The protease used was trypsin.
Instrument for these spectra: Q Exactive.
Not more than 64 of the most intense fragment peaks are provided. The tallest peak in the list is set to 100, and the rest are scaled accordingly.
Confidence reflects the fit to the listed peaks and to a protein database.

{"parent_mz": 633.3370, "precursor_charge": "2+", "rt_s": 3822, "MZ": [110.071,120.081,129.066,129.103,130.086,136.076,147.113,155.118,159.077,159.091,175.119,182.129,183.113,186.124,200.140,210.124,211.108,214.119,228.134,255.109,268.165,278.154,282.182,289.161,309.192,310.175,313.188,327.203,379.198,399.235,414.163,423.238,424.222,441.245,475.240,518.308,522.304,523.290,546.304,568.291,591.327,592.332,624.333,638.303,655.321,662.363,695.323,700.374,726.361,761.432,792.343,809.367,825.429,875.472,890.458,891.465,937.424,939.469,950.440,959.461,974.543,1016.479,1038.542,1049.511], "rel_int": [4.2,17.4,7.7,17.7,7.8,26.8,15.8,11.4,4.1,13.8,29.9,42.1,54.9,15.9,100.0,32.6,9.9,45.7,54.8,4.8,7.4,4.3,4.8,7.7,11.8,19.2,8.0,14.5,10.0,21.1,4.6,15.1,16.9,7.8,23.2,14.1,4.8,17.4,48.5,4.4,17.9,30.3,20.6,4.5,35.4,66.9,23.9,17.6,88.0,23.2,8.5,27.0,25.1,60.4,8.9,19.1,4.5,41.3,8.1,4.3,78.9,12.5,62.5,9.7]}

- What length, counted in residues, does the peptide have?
  The peptide is 11 residues long.

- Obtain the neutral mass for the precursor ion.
  The expression (m/z − 1.00728) × 2 evaluates to 1264.659 Da.

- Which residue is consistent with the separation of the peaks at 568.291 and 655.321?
  They sit 87.030 apart, and that matches serine (S) (residue mass 87.032).

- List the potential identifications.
  QVVNVASFM(+15.99)VR (very strong)

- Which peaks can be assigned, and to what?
  imm F = 120.081, internal AS = 159.077, y1 = 175.119, internal VN-CO = 186.124, a2 = 200.140, b2-H2O = 210.124, b2-NH3 = 211.108, internal VN = 214.119, b2 = 228.134, b3-H2O = 309.192, b3-NH3 = 310.175, internal VVN = 313.188, b3 = 327.203, b4-H2O = 423.238, b4-NH3 = 424.222, b4 = 441.245, b5-H2O = 522.304, b5-NH3 = 523.290, y4 = 568.291, y5-CH4SO = 591.327, p-H2O(2+) = 624.333, y5-NH3 = 638.303, y5 = 655.321, y6-CH4SO = 662.363, y6 = 726.361, y7-CH4SO = 761.432, y7 = 825.429, y8-CH4SO = 875.472, y8 = 939.469, y9-CH4SO = 974.543, y9 = 1038.542

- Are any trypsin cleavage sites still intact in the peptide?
  There are none.

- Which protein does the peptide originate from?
  Uncharacterized protein (LOC101257063, K4ATQ2), residues 141 to 151.